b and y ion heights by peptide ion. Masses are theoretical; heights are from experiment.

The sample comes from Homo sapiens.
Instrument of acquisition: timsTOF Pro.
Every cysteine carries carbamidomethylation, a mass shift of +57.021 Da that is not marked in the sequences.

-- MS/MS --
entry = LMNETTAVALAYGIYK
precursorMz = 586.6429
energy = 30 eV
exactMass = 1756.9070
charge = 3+
245.132;39 = b2,
310.176;100 = y2,
359.175;50 = b3,
414.237;49 = y7^2,
423.260;60 = y3,
480.282;34 = y4,
488.217;29 = b4,
589.265;74 = b5,
643.345;50 = y5,
690.313;54 = b6,
714.382;50 = y6,
761.350;50 = b7,
827.466;56 = y7,
898.503;23 = y8,
931.455;63 = b9,
997.572;36 = y9,
1044.539;33 = b10

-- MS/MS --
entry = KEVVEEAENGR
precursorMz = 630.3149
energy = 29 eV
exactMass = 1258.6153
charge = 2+
357.213;100 = b3,
546.263;23 = y5,
675.306;25 = y6,
804.348;73 = y7,
903.417;37 = y8,
1002.485;17 = y9

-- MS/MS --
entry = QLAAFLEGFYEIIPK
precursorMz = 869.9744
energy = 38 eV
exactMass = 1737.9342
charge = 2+
244.166;100 = y2,
313.187;41 = b3,
384.224;57 = b4,
531.293;6 = b5,
599.376;57 = y5,
644.377;35 = b6,
762.440;34 = y6,
773.419;50 = b7,
909.508;32 = y7,
966.529;29 = y8,
1095.572;34 = y9,
1140.572;49 = b10,
1208.656;17 = y10,
1355.725;31 = y11,
1426.762;33 = y12

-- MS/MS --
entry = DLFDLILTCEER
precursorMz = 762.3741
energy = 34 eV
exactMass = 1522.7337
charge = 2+
229.118;48 = b2,
304.162;44 = y2,
376.187;27 = b3,
433.204;19 = y3,
491.214;100 = b4,
593.235;48 = y4,
604.298;51 = b5,
694.282;93 = y5,
717.382;44 = b6,
807.367;88 = y6,
830.466;30 = b7,
920.451;43 = y7,
1033.535;33 = y8,
1148.562;12 = y9,
1295.630;13 = y10

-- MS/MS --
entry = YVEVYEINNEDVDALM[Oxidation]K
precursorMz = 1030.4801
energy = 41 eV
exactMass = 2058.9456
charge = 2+
263.139;86 = b2,
294.148;38 = y2,
392.182;100 = b3,
407.232;60 = y3,
478.269;63 = y4,
491.250;51 = b4,
593.296;21 = y5,
654.313;96 = b5,
692.365;63 = y6,
783.356;73 = b6,
807.392;27 = y7,
896.440;45 = b7,
936.434;42 = y8,
1010.483;72 = b8,
1050.477;38 = y9,
1124.526;42 = b9,
1164.520;13 = y10,
1253.568;54 = b10,
1277.604;36 = y11,
1406.647;36 = y12,
1467.664;18 = b12,
1569.710;5 = y13

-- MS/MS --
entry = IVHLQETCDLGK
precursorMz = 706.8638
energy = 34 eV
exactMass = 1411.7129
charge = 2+
317.218;75 = y3,
350.219;100 = b3,
463.303;95 = b4,
592.276;44 = y5,
720.404;50 = b6,
821.452;91 = b7,
822.366;47 = y7,
950.425;62 = y8,
981.482;71 = b8,
1063.509;48 = y9,
1096.509;57 = b9

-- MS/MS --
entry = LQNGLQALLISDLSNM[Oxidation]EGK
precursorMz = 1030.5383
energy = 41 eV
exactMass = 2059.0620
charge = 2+
356.193;39 = b3,
413.214;65 = b4,
526.298;44 = b5,
594.255;51 = y5,
654.357;100 = b6,
681.287;36 = y6,
725.394;25 = b7,
794.371;34 = y7,
838.478;70 = b8,
909.398;33 = y8,
951.562;26 = b9,
996.430;57 = y9,
1064.646;13 = b10,
1109.514;32 = y10,
1222.598;48 = y11,
1266.705;32 = b12,
1335.682;27 = y12,
1379.789;58 = b13,
1406.720;43 = y13

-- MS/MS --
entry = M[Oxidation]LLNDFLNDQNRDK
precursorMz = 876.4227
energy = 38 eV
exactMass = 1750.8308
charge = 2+
374.211;75 = b3,
603.281;43 = b5,
660.342;82 = y5,
775.369;100 = y6,
863.433;43 = b7,
1149.565;21 = y9

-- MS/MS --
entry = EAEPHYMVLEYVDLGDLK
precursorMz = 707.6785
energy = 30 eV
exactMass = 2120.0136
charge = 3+
375.224;22 = y3,
432.245;51 = y4,
461.748;93 = y8^2,
479.210;53 = b8^2,
535.752;54 = b9^2,
545.329;22 = y5,
564.241;49 = b5,
582.811;29 = y10^2,
600.274;76 = b10^2,
660.356;51 = y6,
681.805;31 = b11^2,
759.425;22 = y7,
779.397;38 = y13^2,
858.345;33 = b7,
922.488;100 = y8,
957.413;24 = b8,
1051.531;29 = y9,
1070.498;13 = b9,
1164.615;44 = y10,
1199.540;44 = b10,
1362.604;10 = b11